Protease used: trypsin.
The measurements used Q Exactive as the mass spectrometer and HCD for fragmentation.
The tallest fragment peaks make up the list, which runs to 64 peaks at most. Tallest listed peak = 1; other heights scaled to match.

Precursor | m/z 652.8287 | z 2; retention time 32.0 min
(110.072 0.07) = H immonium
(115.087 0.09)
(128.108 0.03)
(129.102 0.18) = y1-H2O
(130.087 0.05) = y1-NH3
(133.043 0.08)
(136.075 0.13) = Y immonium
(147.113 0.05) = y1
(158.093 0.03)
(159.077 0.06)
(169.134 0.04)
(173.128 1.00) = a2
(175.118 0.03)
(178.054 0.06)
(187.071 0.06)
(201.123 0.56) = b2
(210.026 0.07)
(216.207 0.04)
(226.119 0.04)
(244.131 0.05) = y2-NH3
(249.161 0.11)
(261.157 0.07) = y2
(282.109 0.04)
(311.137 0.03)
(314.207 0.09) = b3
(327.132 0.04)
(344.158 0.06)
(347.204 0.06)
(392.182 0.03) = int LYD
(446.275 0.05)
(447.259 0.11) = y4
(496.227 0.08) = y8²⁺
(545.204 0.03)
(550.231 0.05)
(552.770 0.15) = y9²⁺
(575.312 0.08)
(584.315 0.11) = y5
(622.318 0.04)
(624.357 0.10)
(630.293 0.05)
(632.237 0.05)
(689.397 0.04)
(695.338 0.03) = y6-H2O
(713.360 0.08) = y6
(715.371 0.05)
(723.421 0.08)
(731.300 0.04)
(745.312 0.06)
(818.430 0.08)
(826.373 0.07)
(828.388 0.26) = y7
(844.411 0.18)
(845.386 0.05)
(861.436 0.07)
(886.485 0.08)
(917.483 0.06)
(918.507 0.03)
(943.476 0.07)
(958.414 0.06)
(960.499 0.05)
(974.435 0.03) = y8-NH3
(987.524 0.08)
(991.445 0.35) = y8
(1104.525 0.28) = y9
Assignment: SILYDEHSVNK (99%)
Theoretical neutral mass: 1303.6408 Da
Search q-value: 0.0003
Measured neutral mass: 1303.643 Da
Residues whose order the peaks leave open: S1-I2, S8-V9